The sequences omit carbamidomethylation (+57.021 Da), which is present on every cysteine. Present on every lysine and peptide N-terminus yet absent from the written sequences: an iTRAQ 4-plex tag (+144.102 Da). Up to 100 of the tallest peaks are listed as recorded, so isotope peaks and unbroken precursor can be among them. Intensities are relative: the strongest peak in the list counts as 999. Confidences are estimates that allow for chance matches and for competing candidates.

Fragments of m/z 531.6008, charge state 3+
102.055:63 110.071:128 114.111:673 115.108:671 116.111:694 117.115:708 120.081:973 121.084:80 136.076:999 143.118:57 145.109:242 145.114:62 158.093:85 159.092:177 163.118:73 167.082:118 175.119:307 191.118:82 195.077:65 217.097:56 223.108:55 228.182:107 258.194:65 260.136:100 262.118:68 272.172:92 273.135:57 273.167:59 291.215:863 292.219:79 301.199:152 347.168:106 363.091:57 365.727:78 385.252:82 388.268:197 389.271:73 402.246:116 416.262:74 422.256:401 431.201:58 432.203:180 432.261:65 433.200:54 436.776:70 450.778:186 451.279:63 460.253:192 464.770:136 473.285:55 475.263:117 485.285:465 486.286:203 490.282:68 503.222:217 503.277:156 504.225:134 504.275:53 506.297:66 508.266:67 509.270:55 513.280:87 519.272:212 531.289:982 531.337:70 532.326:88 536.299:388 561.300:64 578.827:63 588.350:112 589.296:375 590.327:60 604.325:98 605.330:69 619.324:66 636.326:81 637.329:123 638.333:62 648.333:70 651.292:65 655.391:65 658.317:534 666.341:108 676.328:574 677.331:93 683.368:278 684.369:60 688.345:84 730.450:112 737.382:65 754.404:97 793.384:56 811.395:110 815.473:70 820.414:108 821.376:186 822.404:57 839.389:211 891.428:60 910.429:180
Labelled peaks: y_1 +K 291.22 | y_2 +M 422.26 | y_3 +N 536.30 | y_4 +F 683.37 | y_5 +A 754.40 | b_1 +N(+0.98) 260.14 | b_2 +S 347.17 | b_3 +L 460.25 | b_4 +E 589.30 | b_5 +S 676.33 | b_6 +Y 839.39 | b_7 +A 910.43 | y_3-NH3 519.27 | y_4-NH3 666.34 | y_5-NH3 737.38 | b_5-H2O 658.32 | b_6-H2O 821.38 | a_3 432.26 | a_4 561.30 | a_5 648.33 | a_6 811.40 | int(FN) 262.12 | imm. E 102.06 | imm. F 120.08 | imm. Y 136.08 | tag ion 145.11 | tag reporter 114.11 | tag reporter 115.11 | tag reporter 116.11 | tag reporter 117.12 | imm. F M+1 121.08 | y_1 M+1 292.22 | b_5 M+1 677.33 | y_4 M+1 684.37
Candidate: N(+0.98)SLESYAFNMK, secure, 99%
Formula: C65[13C]6H109N15[15N]2O22S
Precursor mass error: +0.6 ppm
Protein's organism: Mus musculus
Neutral mass: 1591.781 Da
Stretches of unproven order: none

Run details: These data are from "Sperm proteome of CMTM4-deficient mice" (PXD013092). In terms of species, the sample is from Mus musculus. Sample details: material: sperm; itraq mix: Cmtm4 knockout and wild type. Peptides were produced with trypsin as the protease. Instrument | Q Exactive.